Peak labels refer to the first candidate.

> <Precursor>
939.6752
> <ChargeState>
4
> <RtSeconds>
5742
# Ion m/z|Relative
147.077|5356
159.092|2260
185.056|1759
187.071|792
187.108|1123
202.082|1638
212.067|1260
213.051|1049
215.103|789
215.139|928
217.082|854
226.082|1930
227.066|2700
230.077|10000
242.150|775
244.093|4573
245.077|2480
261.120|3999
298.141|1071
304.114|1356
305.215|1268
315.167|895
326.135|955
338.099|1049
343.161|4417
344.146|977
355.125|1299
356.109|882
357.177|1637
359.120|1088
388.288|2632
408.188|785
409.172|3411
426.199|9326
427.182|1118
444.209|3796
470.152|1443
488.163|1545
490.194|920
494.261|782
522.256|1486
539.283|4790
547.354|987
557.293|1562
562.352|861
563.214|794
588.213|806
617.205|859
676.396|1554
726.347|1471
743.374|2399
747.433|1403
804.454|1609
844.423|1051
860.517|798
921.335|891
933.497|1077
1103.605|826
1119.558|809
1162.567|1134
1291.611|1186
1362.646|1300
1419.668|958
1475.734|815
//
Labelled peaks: y1 +Q at 147.08, y2 +N at 261.12, b2 +DN at 230.08, b3 +L at 343.16, b4 +T at 444.21, b5 +L at 557.29, b6 +W at 743.37, b7 +T at 844.42, y2-NH3 at 244.09, y4-NH3 at 488.16, y5-NH3 at 617.21, b2-H2O at 212.07, b2-NH3 at 213.05, b3-NH3 at 326.14, b4-H2O at 426.20, b4-NH3 at 427.18, b5-H2O at 539.28, b6-NH3 at 726.35, a2 at 202.08, a3 at 315.17, int(GE) at 187.07, int(DV-CO) at 187.11, int(DV) at 215.10, int(LT) at 215.14, int(ED-CO) at 217.08, int(ED-H2O) at 227.07, int(LQ) at 242.15, int(ED) at 245.08, int(TSD) at 304.11, int(DVE) at 344.15, int(LQD) at 357.18, int(DEN) at 359.12, int(WTSD) at 490.19, int(NK(+304.21)) at 547.35, int(K(+304.21)E) at 562.35, int(NK(+304.21)E) at 676.40, int(NK(+304.21)EA) at 747.43, int(EQNK(+304.21)) at 804.45, W immonium at 159.09, tag ion at 305.22
Leading candidate: DNLTLWTSDMQGDGEEQNK(+304.21)EALQDVEDENQ, 0.90
Modifications: a TMTpro tag on K19
Formula: C148[13C]7H240N40[15N]2O64S
Mass error: +0.1 ppm
Intensity explained: 75%
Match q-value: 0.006
Source protein: 14-3-3 protein epsilon (Ywhae, P62260)
Protein positions: 226-255
Order not shown by the fragments: D1-N2, S8-E28

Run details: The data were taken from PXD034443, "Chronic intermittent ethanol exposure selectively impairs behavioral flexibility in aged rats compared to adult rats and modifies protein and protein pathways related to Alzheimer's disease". Source organism: Rattus norvegicus. The sample: material: hippocampus; time: young adult (8 weeks old at start); tmt mix: ethanol gavage and water gavage rats; fraction: 1. Digested with trypsin. Analysis was carried out on Q Exactive HF.